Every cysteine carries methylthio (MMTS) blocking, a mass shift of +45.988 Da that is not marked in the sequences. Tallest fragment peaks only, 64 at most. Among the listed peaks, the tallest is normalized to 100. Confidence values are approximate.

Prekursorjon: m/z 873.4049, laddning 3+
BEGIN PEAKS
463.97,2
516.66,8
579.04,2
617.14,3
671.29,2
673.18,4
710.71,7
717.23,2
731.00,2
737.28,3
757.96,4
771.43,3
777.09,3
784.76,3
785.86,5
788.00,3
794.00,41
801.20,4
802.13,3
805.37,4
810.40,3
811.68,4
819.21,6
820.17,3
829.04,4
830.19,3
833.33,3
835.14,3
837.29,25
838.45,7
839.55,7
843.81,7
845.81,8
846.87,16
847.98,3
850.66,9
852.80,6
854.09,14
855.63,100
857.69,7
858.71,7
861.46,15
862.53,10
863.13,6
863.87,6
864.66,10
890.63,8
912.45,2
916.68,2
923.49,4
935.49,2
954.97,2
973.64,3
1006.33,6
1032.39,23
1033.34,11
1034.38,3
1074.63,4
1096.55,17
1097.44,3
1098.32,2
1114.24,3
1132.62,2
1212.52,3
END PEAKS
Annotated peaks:
  935.49 y9+
  1032.39 y10+
  516.66 y10++
  973.64 y18++
  673.18 b7+
  1212.52 b12+
  794.00 b15++
  1096.55 b11-NH3+
  1033.34 y10+ iso1
  1097.44 b11-NH3+ iso1
Candidates:
#1 AAGATWDPTNQVFNIPCDADAGPIK | 0.60

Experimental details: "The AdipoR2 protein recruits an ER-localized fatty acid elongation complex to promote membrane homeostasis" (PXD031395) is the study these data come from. Species in the dataset: Caenorhabditis elegans and Homo sapiens. Conditions of this sample: material: whole worms; genotype: HA::PAQR-2 (endogenous tag); extract: anti-HA immunoprecipitate; method: Orbitrap Fusion, CID ion trap. Cleavage enzyme: trypsin. The spectra were recorded with CID fragmentation. Fragment masses are of low resolution, good to about 0.5 m/z.